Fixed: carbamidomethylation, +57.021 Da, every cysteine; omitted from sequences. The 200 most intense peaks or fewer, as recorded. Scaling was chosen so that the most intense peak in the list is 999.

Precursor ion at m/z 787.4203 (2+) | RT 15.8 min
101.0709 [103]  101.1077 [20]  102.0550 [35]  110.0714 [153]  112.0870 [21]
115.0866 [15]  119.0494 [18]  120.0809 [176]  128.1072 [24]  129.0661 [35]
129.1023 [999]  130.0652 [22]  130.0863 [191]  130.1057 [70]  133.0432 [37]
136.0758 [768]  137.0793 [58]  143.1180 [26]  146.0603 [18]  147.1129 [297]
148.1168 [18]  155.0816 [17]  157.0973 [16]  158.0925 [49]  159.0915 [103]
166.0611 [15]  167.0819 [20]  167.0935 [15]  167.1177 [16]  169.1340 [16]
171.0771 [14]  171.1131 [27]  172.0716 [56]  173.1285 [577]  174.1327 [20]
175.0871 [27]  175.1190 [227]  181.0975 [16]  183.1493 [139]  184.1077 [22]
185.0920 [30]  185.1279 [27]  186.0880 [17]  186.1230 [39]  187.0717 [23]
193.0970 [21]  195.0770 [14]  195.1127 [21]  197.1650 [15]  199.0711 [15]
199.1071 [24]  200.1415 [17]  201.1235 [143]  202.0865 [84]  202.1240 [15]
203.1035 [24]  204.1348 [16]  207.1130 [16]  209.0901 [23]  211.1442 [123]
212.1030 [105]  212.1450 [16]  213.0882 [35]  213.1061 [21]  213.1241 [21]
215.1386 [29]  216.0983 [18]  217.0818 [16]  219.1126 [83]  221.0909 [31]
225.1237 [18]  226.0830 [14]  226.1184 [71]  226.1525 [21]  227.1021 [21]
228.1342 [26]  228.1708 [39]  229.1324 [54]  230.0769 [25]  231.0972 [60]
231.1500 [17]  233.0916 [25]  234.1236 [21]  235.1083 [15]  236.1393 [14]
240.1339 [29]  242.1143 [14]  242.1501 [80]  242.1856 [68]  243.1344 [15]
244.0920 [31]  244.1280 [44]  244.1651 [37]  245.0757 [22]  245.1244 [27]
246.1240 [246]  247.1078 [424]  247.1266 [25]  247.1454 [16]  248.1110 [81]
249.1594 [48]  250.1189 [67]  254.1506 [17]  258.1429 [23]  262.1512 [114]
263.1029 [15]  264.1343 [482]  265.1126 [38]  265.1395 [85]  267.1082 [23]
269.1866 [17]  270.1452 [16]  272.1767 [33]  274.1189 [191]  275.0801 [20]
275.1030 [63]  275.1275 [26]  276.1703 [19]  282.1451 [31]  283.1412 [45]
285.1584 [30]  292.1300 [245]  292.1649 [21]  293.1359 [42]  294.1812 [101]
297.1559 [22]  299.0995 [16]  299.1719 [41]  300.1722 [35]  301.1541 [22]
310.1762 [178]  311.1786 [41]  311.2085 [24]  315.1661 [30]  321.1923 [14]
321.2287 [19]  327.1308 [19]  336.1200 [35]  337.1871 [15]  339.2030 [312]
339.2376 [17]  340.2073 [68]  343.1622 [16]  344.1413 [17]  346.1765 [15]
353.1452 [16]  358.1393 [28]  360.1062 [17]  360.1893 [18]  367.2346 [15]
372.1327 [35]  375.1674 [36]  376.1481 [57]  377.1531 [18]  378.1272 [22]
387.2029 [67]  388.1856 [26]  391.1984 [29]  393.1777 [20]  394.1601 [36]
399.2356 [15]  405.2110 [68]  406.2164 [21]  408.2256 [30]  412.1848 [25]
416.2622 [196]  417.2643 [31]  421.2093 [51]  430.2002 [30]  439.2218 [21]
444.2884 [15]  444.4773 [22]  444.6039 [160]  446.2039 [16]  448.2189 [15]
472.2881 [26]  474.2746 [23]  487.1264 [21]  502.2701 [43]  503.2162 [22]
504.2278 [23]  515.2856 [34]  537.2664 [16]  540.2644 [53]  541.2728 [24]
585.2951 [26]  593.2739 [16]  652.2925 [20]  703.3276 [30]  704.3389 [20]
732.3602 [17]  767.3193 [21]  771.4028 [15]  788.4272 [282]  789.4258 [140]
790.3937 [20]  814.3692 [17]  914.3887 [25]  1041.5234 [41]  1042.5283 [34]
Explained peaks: 147.1129 [y1 +K]; 310.1762 [y2 +Y]; 439.2218 [y3 +E]; 540.2644 [y4 +T]; 703.3276 [y5 +Y]; 1041.5234 [y8 +PLQ]; 292.1300 [b2 +QY]; 405.2110 [b3 +L]; 129.1023 [y1-H2O]; 130.0863 [y1-NH3]; 292.1649 [y2-H2O]; 421.2093 [y3-H2O]; 814.3692 [y6-NH3]; 274.1189 [b2-H2O]; 275.1030 [b2-NH3]; 387.2029 [b3-H2O]; 388.1856 [b3-NH3]; 101.0709 [a1]; 264.1343 [a2]; 339.2030 [int. PLQ]; 339.2376 [int. LKP]; 375.1674 [int. QYT-H2O]; 376.1481 [int. YTE-H2O]; 393.1777 [int. QYT]; 394.1601 [int. YTE]; 732.3602 [int. PLQYTE]; 101.1077 [immonium K]; 102.0550 [immonium E]; 136.0758 [immonium Y]; 130.1057 [y1-H2O isotope]; 137.0793 [immonium Y isotope]; 148.1168 [y1 isotope]; 265.1395 [a2 isotope]; 293.1359 [b2 isotope]; 311.1786 [y2 isotope]; 340.2073 [int. PLQ isotope]; 377.1531 [int. YTE-H2O isotope]; 406.2164 [b3 isotope]; 541.2728 [y4 isotope]; 1042.5283 [y8 isotope]
ID: QYLKPLQYTEYK - 99%
Chemical formula: C75H112N16O21 | Calculated mass: 1572.8188 Da | Error: +4.6 ppm | Bonds covered: 8 of 11 | Cleavage: one end was not made by the enzyme

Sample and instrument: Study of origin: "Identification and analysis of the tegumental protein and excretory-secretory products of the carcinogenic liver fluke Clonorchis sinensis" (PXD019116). The study's record names Rattus norvegicus and Clonorchis sinensis. Sample details: time: adult stage. Protease for the digest: trypsin. MS instrument: LTQ Orbitrap Elite.